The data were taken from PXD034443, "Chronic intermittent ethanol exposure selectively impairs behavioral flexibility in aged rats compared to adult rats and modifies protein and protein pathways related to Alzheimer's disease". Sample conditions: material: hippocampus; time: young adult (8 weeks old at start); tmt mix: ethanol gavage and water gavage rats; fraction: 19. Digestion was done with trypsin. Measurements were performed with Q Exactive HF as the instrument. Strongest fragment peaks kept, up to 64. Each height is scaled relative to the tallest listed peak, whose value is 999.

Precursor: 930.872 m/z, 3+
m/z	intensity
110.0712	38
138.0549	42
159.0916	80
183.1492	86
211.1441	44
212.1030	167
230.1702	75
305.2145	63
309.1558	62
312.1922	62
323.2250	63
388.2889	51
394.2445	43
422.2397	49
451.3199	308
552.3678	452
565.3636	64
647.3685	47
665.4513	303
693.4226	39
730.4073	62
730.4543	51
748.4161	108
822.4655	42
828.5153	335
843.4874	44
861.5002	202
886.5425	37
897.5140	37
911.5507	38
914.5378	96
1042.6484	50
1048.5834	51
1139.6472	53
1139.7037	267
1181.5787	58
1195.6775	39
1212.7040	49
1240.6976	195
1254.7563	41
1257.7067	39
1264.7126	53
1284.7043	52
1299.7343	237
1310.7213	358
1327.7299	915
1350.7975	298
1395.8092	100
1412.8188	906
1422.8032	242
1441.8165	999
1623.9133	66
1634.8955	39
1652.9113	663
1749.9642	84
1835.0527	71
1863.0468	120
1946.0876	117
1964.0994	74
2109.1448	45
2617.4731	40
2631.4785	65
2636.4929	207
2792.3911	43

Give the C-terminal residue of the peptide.
K = lysine.

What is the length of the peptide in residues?
Its length is 20 residues.

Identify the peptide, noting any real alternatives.
(+304.21)-RTPAPSPQTSIPNPITYLTK(+304.21)
Assignment confidence: 0.99
Next best: none found

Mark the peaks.
int(IP-CO)	183.1492
int(IP)	211.1441
int(PN)	212.1030
tag ion	305.2145
int(PNP)	309.1558
int(PIT)	312.1922
int(IPNP)	422.2397
y_1	451.3199
y_2	552.3678
y_3	665.4513
b_4	730.4543
y_4	828.5153
a_6	886.5425
b_6-NH3	897.5140
y_5-H2O	911.5507
b_6	914.5378
y_6	1042.6484
b_8	1139.6472
y_7	1139.7037
a_9	1212.7040
b_9	1240.6976
a_10	1299.7343
b_10	1327.7299
y_9	1350.7975
precursor 2+	1395.8092
b_11-H2O	1422.8032
b_13-NH3	1634.8955
y_15	1964.0994
b_17-NH3	2109.1448
Further peaks fit a co-eluting peptide: (+304.21)-DNLTLWTSDMQGDGEEQNK(+304.21) [z=3] - y_2 565.3636, b_3 647.3685, y_3 693.4226, b_4 748.4161, y_4 822.4655, b_5 861.5002